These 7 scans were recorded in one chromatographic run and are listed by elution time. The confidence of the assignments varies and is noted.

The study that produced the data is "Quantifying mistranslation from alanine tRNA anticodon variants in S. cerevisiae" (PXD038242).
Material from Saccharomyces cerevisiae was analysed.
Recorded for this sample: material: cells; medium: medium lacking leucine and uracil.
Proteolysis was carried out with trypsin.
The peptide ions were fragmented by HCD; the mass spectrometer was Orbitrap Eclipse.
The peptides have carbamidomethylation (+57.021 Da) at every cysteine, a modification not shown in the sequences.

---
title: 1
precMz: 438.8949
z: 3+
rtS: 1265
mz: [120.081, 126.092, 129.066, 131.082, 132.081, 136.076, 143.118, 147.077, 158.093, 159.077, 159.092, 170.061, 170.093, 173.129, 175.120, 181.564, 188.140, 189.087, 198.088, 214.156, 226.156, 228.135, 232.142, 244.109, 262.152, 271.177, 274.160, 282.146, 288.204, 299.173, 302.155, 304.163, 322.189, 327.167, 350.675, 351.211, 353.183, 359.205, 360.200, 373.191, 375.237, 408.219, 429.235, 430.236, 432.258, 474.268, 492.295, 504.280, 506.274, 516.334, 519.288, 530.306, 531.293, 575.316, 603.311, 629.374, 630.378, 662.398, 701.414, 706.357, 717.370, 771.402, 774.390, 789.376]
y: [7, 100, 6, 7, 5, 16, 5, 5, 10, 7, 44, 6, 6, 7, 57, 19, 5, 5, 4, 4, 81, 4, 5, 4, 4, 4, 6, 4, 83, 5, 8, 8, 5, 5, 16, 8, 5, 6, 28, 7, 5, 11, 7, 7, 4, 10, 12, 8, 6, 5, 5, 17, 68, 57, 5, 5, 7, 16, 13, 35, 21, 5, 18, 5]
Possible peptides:
- LANQVADEK(ac)ER 75%
Labelled peaks: 126.092 [immonium K(ac)-NH3], 143.118 [immonium K(ac)], 158.093 [y1-NH3+], 175.120 [y1+], 271.177 [a3+], 282.146 [b3-NH3+], 299.173 [b3+], 304.163 [y2+], 474.268 [y3+], 603.311 [y4+], 789.376 [y6+]

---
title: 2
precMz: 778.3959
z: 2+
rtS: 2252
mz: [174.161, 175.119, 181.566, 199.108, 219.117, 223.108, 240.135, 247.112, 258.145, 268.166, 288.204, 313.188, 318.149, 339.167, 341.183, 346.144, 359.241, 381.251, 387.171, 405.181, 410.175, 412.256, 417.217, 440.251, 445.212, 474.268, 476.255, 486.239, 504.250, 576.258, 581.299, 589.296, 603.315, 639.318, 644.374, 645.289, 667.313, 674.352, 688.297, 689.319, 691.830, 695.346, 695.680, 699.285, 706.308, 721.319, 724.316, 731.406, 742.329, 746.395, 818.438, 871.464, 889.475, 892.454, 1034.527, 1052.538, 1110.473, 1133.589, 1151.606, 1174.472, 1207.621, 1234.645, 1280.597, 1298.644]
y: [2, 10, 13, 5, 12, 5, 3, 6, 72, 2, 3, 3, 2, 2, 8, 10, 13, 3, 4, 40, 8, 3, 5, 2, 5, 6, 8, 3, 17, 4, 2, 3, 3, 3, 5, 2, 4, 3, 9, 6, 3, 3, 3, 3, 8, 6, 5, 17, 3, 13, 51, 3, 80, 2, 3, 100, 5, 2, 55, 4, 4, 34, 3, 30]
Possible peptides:
- SK(ac)M(ox)VYASSK(ac)DALR 90%
Mods: acetylation on K2, oxidation on M3 and acetylation on K9
Bond coverage: 11 of 12
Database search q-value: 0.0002
Labelled peaks: 175.119 [y1+], 219.117 [internal M(ox)V-CO], 240.135 [b2-H2O+], 247.112 [internal M(ox)V], 258.145 [b2+], 288.204 [y2+], 318.149 [internal K(ac)M(ox)], 341.183 [b3-CH4SO+], 359.241 [y3+], 387.171 [b3-H2O+], 405.181 [b3+], 410.175 [internal M(ox)VY], 417.217 [internal K(ac)M(ox)V], 440.251 [b4-CH4SO+], 474.268 [y4+], 476.255 [a4+], 486.239 [b4-H2O+], 504.250 [b4+], 603.315 [b5-CH4SO+], 639.318 [a5+], 644.374 [y5+], 667.313 [b5+], 674.352 [b6-CH4SO+], 721.319 [b6-NH3+], 731.406 [y6+], 746.395 [precursor-CH4SO++], 818.438 [y7+], 871.464 [y8-H2O+], 889.475 [y8+], 1034.527 [y9-H2O+], 1052.538 [y9+], 1133.589 [y10-H2O+], 1151.606 [y10+], 1234.645 [y11-CH4SO+], 1298.644 [y11+]

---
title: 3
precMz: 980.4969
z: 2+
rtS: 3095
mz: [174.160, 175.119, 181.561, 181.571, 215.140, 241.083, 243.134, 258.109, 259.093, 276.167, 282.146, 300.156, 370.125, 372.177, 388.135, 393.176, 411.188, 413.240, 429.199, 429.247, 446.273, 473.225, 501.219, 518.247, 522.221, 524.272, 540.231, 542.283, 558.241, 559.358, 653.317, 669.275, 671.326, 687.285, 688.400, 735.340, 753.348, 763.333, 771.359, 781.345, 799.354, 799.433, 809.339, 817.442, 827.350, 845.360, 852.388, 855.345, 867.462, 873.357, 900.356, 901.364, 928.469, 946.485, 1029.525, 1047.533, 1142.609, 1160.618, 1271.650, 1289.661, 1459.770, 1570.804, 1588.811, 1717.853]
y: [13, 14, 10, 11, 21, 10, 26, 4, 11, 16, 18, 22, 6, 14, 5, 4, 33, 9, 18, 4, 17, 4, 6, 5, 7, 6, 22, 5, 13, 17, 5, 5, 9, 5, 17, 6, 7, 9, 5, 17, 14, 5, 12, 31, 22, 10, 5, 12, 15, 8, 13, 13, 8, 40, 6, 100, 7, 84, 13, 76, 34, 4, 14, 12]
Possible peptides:
- IEEEK(ac)ELTEEELK(ac)TR 90%
Mods: acetylation on K5 and acetylation on K13
Bond coverage: 13 of 14
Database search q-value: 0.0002
Labelled peaks: 175.119 [y1+], 215.140 [a2+], 241.083 [internal EE-H2O], 243.134 [b2+], 259.093 [internal EE], 276.167 [y2+], 282.146 [internal EK(ac)-H2O], 300.156 [internal EK(ac)], 370.125 [internal EEE-H2O], 372.177 [b3+], 388.135 [internal EEE], 411.188 [internal EEK(ac)-H2O], 413.240 [internal K(ac)EL], 429.199 [internal EEK(ac)], 429.247 [y3-NH3+], 446.273 [y3+], 473.225 [a4+], 501.219 [b4+], 524.272 [y8++], 542.283 [internal EK(ac)EL], 558.241 [internal EEEK(ac)], 559.358 [y4+], 653.317 [b5-H2O+], 671.326 [b5+], 688.400 [y5+], 799.433 [y6-H2O+], 817.442 [y6+], 928.469 [y7-H2O+], 946.485 [y7+], 1029.525 [y8-H2O+], 1047.533 [y8+], 1142.609 [y9-H2O+], 1160.618 [y9+], 1271.650 [y10-H2O+], 1289.661 [y10+], 1459.770 [y11+], 1570.804 [y12-H2O+], 1588.811 [y12+], 1717.853 [y13+]

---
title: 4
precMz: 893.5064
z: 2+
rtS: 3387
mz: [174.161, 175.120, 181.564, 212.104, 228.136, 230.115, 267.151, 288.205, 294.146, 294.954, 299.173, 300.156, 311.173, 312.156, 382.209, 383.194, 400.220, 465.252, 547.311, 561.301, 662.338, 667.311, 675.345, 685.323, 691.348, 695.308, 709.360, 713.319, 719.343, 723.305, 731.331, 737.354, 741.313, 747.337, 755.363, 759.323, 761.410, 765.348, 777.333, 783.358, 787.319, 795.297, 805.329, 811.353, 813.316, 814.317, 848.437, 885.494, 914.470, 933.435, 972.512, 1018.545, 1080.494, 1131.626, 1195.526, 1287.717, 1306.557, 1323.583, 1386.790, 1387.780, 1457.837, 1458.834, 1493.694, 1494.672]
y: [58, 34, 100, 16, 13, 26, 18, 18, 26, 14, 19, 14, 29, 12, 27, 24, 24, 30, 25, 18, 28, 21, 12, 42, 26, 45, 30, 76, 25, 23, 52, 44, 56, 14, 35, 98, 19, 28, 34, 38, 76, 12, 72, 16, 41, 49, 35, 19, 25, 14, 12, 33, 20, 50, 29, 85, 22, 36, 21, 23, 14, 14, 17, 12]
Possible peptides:
- QTVAVGVIK(ac)SVDKTEK(ac) 50%
- QTVAVGVIK(ac)SVDK(ac)TEK 40%
Labelled peaks, taking the likeliest candidate: 212.104 [b2-H2O+], 228.136 [internal AVG], 230.115 [b2+], 300.156 [y2-H2O+], 311.173 [b3-H2O+], 312.156 [b3-NH3+], 382.209 [b4-H2O+], 383.194 [b4-NH3+], 400.220 [b4+], 547.311 [y4+], 662.338 [y5+], 761.410 [y6+], 848.437 [y7+], 1018.545 [y8+], 1131.626 [y9+], 1287.717 [y11+], 1386.790 [y12+], 1457.837 [y13+], 1458.834 [y13+ 13C]

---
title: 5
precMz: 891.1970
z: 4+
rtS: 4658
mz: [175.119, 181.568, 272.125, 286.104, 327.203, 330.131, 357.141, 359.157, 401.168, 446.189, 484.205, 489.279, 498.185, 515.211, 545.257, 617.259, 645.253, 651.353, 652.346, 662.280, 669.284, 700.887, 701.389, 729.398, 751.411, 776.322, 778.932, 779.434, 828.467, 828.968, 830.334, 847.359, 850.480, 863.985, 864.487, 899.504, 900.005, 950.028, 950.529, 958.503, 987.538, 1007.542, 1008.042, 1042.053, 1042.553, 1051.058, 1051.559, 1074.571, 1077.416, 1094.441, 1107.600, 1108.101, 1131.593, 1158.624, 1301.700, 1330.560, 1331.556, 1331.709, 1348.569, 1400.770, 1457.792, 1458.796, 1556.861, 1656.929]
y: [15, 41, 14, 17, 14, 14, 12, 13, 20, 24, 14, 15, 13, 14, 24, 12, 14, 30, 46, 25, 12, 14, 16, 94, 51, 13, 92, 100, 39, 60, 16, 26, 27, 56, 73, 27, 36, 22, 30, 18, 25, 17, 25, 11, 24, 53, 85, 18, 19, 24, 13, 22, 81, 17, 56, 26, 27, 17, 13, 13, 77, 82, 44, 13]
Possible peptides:
- AAEENFNADDK(ac)TISDTAAVVGVK(ac)GSHVVYNSIR 90%
Mods: acetylation on K11 and acetylation on K23
Bond coverage: 26 of 32
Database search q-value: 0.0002
Labelled peaks: 175.119 [y1+], 272.125 [b3+], 327.203 [internal GVK(ac)], 330.131 [internal AEE], 359.157 [internal DTAA], 401.168 [b4+], 489.279 [y4+], 498.185 [b5-NH3+], 515.211 [b5+], 645.253 [b6-NH3+], 651.353 [y11++], 652.346 [y5+], 662.280 [b6+], 700.887 [y12++], 701.389 [y12++ 13C], 729.398 [y13++], 751.411 [y6+], 776.322 [b7+], 778.932 [y14++], 779.434 [y14++ 13C], 828.467 [y15++], 828.968 [y15++ 13C], 830.334 [b8-NH3+], 847.359 [b8+], 850.480 [y7+], 863.985 [y16++], 864.487 [y16++ 13C], 899.504 [y17++], 900.005 [y17++ 13C], 950.028 [y18++], 950.529 [y18++ 13C], 987.538 [y8+], 1007.542 [y19++], 1008.042 [y19++ 13C], 1042.053 [y20-H2O++], 1042.553 [y20-NH3++], 1051.058 [y20++], 1051.559 [y20++ 13C], 1074.571 [y9+], 1077.416 [b10+], 1107.600 [y21++], 1108.101 [y21++ 13C], 1131.593 [y10+], 1301.700 [y11+], 1330.560 [b12-H2O+], 1331.556 [b12-H2O+ 13C], 1348.569 [b12+], 1400.770 [y12+], 1457.792 [y13+], 1458.796 [y13+ 13C], 1556.861 [y14+]

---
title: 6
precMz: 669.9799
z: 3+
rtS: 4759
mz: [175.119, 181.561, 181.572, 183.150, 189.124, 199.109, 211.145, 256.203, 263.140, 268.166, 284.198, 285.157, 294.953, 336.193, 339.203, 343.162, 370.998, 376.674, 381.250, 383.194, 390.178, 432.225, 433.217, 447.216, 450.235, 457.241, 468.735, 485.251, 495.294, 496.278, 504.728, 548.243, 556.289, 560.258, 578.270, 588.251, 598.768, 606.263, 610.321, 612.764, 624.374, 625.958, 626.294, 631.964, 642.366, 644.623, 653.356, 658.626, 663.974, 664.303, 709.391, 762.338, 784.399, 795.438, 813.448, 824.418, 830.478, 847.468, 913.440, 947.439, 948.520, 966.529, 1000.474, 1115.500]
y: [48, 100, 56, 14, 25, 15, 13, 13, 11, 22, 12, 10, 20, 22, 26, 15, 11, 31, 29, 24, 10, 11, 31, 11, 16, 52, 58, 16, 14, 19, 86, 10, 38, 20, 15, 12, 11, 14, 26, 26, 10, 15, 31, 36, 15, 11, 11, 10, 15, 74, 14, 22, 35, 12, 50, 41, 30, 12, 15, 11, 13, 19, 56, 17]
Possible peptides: not identified

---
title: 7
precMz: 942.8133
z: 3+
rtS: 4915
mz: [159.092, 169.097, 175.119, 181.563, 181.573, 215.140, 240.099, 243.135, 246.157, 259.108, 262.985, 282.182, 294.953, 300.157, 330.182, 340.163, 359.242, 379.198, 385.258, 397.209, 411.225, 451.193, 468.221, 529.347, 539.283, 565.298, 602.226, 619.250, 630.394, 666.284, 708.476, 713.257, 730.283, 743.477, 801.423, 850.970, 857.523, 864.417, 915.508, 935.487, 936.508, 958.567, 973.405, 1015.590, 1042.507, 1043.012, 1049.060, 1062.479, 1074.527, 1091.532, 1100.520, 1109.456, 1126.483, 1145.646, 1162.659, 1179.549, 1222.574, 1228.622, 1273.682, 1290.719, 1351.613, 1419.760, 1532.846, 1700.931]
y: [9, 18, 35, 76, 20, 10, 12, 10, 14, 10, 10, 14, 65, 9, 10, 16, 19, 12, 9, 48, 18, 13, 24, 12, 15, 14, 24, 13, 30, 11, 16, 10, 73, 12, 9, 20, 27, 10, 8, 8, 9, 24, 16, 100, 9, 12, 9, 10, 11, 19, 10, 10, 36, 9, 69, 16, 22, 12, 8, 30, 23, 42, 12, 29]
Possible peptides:
- M(ox)DPNQQPEK(ac)PALEQFGTNLTK(ac)LAR 90%
Mods: oxidation on M1, acetylation on K9 and acetylation on K21
Bond coverage: 16 of 23
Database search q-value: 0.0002
Labelled peaks: 169.097 [internal PA], 175.119 [y1+], 215.140 [internal LT], 243.135 [internal LE], 246.157 [y2+], 282.182 [internal PAL], 300.157 [internal EK(ac)], 340.163 [internal PNQ], 359.242 [y3+], 379.198 [internal PEK(ac)-H2O], 397.209 [internal PEK(ac)], 411.225 [internal PALE], 468.221 [internal PNQQ], 529.347 [y4+], 539.283 [internal PALEQ], 565.298 [internal PEK(ac)PA], 602.226 [b5+], 630.394 [y5+], 666.284 [b6-CH4SO+], 713.257 [b6-NH3+], 730.283 [b6+], 743.477 [y6+], 850.970 [y15++], 857.523 [y7+], 958.567 [y8+], 1015.590 [y9+], 1062.479 [b9-CH4SO+], 1109.456 [b9-NH3+], 1126.483 [b9+], 1162.659 [y10+], 1273.682 [y11-NH3+], 1290.719 [y11+], 1419.760 [y12+], 1532.846 [y13+], 1700.931 [y15+]